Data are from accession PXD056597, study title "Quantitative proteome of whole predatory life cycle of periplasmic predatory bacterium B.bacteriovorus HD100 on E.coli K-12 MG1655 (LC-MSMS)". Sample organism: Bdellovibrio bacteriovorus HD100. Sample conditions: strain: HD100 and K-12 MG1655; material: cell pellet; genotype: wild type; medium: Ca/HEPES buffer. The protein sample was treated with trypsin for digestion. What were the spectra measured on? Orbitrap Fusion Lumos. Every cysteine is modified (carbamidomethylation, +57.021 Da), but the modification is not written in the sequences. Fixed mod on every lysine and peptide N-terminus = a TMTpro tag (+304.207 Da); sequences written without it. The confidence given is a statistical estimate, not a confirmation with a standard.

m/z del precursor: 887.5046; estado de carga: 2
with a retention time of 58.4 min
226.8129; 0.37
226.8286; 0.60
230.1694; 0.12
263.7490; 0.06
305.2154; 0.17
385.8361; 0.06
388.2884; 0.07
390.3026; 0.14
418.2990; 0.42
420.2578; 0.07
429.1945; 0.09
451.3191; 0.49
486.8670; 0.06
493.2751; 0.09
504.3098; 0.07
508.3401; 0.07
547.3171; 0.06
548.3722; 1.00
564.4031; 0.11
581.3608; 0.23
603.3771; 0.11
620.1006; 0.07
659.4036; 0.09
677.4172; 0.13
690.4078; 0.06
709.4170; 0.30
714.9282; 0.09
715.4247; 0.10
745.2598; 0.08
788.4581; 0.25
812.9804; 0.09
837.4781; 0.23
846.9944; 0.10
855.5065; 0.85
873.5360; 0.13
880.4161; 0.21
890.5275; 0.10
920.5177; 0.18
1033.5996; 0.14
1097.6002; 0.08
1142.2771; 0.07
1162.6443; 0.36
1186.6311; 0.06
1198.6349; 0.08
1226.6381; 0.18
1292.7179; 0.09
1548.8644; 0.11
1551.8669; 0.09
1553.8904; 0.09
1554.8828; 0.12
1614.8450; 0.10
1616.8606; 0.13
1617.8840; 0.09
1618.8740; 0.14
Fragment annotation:
| m/z | ion |
|---|---|
| 548.3722 | y2 |
| 855.5065 | prec-CH4SO(2+) |
| 451.3191 | y1 |
| 418.2990 | b1 |
| 1162.6443 | b7-CH4SO |
| 709.4170 | b3 |
| 581.3608 | b2 |
| 837.4781 | b4 |
| 1226.6381 | b7 |
| 920.5177 | b5-CH4SO |
| 305.2154 | intact tag |
| 390.3026 | a1 |
| 1033.5996 | b6-CH4SO |
| 677.4172 | y3 |
| 873.5360 | y5-CH4SO |
| 1292.7179 | y8-CH4SO |
| 659.4036 | y3-H2O |
| 1097.6002 | b6 |
Proposed peptide: IYQQM(ox)LEPK - 99%
Modified residues: oxidation on M5 | Formula: C68[13C]14H134N14[15N]4O22S | Theoretical neutral mass: 1772.9992 Da | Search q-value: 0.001 | Precursor neutral mass: 1772.995 Da | Order not fixed by the main ion series: M5-L6